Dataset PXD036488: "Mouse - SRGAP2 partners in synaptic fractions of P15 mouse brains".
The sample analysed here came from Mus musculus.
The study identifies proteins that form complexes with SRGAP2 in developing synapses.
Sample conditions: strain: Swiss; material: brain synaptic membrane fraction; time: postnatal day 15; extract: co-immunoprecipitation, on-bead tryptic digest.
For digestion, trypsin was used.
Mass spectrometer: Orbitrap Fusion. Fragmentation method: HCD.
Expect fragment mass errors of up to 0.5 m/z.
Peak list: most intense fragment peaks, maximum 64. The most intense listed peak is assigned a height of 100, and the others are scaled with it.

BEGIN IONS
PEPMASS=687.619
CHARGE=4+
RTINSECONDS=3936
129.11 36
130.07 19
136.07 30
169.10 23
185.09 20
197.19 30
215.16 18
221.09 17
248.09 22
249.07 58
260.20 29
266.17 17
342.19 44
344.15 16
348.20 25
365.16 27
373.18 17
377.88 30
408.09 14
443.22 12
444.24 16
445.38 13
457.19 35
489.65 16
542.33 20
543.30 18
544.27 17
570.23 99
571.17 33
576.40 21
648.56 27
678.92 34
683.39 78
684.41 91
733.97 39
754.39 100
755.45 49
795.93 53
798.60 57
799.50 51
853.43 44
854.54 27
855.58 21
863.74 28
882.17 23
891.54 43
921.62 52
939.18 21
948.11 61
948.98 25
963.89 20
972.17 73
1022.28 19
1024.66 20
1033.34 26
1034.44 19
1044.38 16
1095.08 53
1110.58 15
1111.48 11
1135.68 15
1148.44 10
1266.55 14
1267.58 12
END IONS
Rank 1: RGDQIIAVNGQSLEGVTHEEAVAILK
Confidence: 0.90
Competing matches: -
PTMs: none | Source protein: Multiple PDZ domain protein (Mpdz, Q8VBX6) | Residues: 2018-2043 | Taxon: Mus musculus | Residues the ladder does not order: R1-Q4, N9-Q11, S12-E14, G15-V16, T17-V22, L25-K26
Peak assignments:
754.39,b_7
570.23,b_5
948.11,y_18²⁺
798.60,y_15²⁺
755.45,b_7 13C
853.43,b_8
342.19,b_6²⁺
129.11,a_1 or y_1-H2O
457.19,b_4
571.17,b_5 13C
377.88,b_7²⁺
260.20,y_2
854.54,b_8 13C
1033.34,y_20²⁺
882.17,y_17-H2O²⁺
542.33,a_5
373.18,y_3
444.24,y_4
1110.58,y_10
1266.55,y_12
1111.48,y_10 13C